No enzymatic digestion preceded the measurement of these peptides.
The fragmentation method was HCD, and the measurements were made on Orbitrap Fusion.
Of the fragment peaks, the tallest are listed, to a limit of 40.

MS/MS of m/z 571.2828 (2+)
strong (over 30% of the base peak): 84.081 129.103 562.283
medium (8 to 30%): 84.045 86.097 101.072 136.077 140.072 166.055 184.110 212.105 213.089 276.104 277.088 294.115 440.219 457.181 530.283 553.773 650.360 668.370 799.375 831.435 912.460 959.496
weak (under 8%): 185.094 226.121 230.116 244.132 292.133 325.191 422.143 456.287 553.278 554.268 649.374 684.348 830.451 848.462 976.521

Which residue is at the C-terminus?
Methionine, M.

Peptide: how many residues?
Length: 9 residues.

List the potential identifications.
QTLDKVYQM[Oxidation] (0.99)

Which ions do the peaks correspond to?
y1: 166.055
y2: 294.115
y3: 457.181
y5: 684.348
y6: 799.375
y7: 912.460
b2: 230.116
b7: 848.462
b8: 976.521
y2-H2O: 276.104
y2-NH3: 277.088
b2-H2O: 212.105
b2-NH3: 213.089
b3-H2O: 325.191
b4-H2O: 440.219
b6-NH3: 668.370
b7-H2O: 830.451
b7-NH3: 831.435
b8-NH3: 959.496
a1: 101.072
precursor-H2O 2+: 562.283
internal-DK: 244.132
internal-YQ: 292.133
internal-LDKV: 456.287
Imm-Q-NH3: 84.045
Imm-K-NH3: 84.081
Imm-L/I: 86.097
Imm-Y: 136.077